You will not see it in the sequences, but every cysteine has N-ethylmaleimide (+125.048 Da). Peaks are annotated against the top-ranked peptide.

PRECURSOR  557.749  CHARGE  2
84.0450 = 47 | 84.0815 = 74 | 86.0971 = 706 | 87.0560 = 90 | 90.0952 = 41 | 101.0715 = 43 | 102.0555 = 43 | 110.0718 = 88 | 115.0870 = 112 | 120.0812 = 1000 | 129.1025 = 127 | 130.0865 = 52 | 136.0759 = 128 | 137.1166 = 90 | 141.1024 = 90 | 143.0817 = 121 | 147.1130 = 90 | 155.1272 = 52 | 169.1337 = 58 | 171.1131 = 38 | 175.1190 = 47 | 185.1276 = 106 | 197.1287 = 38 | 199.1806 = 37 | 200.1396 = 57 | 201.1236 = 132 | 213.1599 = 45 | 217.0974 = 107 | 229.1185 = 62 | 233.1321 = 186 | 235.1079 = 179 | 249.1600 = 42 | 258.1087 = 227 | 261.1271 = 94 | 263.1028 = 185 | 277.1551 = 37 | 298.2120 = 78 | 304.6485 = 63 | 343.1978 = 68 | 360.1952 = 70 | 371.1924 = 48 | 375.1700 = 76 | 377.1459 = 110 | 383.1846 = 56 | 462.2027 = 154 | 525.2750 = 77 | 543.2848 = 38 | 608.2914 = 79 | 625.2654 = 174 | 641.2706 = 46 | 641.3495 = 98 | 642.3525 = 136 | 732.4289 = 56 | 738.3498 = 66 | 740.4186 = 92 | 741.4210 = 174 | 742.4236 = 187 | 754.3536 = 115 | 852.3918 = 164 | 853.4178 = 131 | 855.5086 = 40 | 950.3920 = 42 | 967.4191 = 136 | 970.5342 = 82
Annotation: y1 (147.1130), y2 (375.1700), y3 (462.2027), y4 (625.2654), y5 (738.3498), y6 (852.3918), y7 (967.4191), b2 (263.1028), b3 (377.1459), y1-H2O (129.1025), y1-NH3 (130.0865), y7-NH3 (950.3920), a2 (235.1079), int(LY-CO) (249.1600), int(LY) (277.1551), Imm-K-NH3 (84.0815), Imm-L/I (86.0971), Imm-N (87.0560), Imm-F (120.0812), Imm-Y (136.0759)
Suggested sequence: FDNLYSCK (confidence 0.99)
PTMs: only the fixed ones | Calculated mass: 1113.4801 Da | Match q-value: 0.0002 | Protein match: Adenosylhomocysteinase-like 1 (AhcyL1, Q9VZX9) | Location: 278-285 | Neutral mass: 1113.483 Da | Residues whose order the peaks leave open: none

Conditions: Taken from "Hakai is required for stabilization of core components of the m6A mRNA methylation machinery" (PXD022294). Sample origin: Drosophila melanogaster. The sample: strain: S2R+; material: cells; silac mix: Hakai knockdown (heavy) vs lacZ control knockdown (light), forward. The proteins underwent trypsin digestion. The peptide ions were fragmented by HCD; the mass spectrometer was Q Exactive Plus.